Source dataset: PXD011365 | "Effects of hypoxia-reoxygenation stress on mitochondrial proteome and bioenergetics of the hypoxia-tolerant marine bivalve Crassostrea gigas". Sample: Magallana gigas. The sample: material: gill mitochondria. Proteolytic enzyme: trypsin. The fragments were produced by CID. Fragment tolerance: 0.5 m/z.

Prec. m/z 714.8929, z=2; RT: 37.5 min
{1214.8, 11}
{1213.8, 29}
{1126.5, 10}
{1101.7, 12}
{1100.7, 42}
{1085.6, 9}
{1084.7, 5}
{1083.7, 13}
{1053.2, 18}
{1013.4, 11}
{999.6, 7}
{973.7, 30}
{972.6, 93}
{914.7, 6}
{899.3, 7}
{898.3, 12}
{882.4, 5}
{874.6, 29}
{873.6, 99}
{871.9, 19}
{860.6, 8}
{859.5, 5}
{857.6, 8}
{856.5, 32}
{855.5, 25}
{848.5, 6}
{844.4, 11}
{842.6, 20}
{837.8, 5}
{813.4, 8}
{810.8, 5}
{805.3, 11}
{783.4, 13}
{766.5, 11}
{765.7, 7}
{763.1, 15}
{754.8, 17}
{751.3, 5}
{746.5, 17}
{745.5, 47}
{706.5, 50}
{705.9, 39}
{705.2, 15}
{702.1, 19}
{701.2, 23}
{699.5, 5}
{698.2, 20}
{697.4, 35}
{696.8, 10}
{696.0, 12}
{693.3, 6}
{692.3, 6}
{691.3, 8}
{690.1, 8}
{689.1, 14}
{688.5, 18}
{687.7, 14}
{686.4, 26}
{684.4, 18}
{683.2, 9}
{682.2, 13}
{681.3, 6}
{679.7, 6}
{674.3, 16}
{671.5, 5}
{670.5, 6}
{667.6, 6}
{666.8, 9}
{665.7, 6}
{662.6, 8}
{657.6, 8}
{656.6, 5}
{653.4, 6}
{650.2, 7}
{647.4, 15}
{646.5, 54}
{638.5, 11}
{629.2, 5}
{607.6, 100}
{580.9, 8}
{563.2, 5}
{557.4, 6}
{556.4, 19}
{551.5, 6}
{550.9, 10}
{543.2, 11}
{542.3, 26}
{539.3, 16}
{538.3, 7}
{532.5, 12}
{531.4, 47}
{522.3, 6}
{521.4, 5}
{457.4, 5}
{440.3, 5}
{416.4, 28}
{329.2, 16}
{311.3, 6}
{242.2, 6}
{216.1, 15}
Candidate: SQLQVQVDDLKR
Probability correct: 0.99
Not ruled out: none close
PTMs: none
Formula: C60H105N19O21
Bonds covered: 9 of 11
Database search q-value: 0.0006
Taxon: Magallana gigas
Assignments: 216.1 b2+, 311.3 b3-H2O+, 329.2 b3+, 416.4 y3+, 440.3 b4-NH3+, 457.4 b4+, 531.4 y4+, 532.5 y4+ isotope, 538.3 b5-H2O+, 539.3 b5-NH3+, 550.9 y9++, 556.4 b5+, 557.4 b5+ isotope, 607.6 y10++, 646.5 y5+, 647.4 y5+ isotope, 667.6 b6-NH3+, 684.4 b6+, 705.9 prec-H2O++, 745.5 y6+, 746.5 y6+ isotope, 766.5 b7-NH3+, 783.4 b7+, 855.5 y7-H2O+, 856.5 y7-NH3+, 857.6 y7-NH3+ isotope, 873.6 y7+, 874.6 y7+ isotope, 972.6 y8+, 973.7 y8+ isotope, 1083.7 y9-NH3+, 1084.7 y9-NH3+ isotope, 1100.7 y9+, 1101.7 y9+ isotope, 1126.5 b10+, 1213.8 y10+, 1214.8 y10+ isotope